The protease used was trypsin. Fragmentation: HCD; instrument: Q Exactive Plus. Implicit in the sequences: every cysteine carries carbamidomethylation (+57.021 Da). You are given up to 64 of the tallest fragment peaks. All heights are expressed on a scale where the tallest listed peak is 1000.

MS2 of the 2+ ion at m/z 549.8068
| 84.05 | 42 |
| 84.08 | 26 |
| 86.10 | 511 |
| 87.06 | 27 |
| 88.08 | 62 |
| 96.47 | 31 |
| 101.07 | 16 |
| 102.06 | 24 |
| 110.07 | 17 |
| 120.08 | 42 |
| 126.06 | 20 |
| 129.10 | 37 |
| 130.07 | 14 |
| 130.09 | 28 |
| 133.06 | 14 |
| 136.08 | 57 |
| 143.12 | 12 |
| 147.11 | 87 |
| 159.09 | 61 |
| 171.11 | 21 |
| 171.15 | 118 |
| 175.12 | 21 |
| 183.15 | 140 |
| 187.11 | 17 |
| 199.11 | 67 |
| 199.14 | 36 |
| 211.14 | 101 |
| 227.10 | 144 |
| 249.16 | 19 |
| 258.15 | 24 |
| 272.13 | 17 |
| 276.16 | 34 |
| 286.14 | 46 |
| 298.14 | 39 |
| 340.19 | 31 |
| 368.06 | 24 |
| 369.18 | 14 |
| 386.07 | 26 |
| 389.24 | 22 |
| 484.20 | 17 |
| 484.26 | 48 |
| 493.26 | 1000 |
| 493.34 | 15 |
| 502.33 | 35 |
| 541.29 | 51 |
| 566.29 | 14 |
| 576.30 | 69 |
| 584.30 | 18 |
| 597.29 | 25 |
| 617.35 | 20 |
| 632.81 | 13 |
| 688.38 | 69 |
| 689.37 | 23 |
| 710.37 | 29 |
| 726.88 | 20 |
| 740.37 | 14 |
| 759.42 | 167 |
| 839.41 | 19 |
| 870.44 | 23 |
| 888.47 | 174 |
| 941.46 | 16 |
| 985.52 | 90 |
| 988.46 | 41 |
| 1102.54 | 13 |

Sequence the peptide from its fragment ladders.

Given a precursor m/z of 549.8068 and a charge of 2+, the neutral mass equals 1097.599 Da.

y ions, from the C-terminus, starting at water plus a proton (19.018):
y1 147.11: +128.09 = K
y2 276.16: +129.05 = E
y3 389.24: +113.08 = L/I
y4 502.33: +113.09 = L/I
y5 617.35: +115.02 = D
y6 688.38: +71.03 = A
y7 759.42: +71.04 = A
y8 888.47: +129.05 = E
y9 985.52: +97.05 = P
Delta mass, final y ion to intact peptide (MH+): 113.09 = L/I

The b ladder begins at 1.007 (a proton) and is read from the N-terminus:
b2 211.14: +210.13 = a gap, perhaps L/I + P
b3 340.19: +129.05 = E
b? 597.29: +257.10 = a gap, perhaps A + W, or C(+57.02) + P, or E + Q
b? 710.37: +113.08 = L/I
Going from the last b ion to the whole peptide (MH+ minus water): 370.23 = an unresolved gap

The peptide LPEAADLLEK is the match, with a theoretical mass of 1097.597 Da. The mass differences alone cannot distinguish L from I.

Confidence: 0.99
Peak identities:
y1+: 147.11
y2+: 276.16
y3+: 389.24
y4+: 502.33
y5+: 617.35
y6+: 688.38
y7+: 759.42
y8+: 888.47
y9+: 985.52
y9++: 493.26
b2+: 211.14
b3+: 340.19
b6+: 597.29
b7+: 710.37
y1-H2O+: 129.10
y1-NH3+: 130.09
y2-H2O+: 258.15
y9-H2O++: 484.26
a2+: 183.15
PE-CO internal: 199.11
PE internal: 227.10
EAA internal: 272.13
PEA internal: 298.14
PEAA internal: 369.18
PEAAD internal: 484.20
immonium E-H2O: 84.05
immonium K-NH3: 84.08
immonium L/I: 86.10
immonium E: 102.06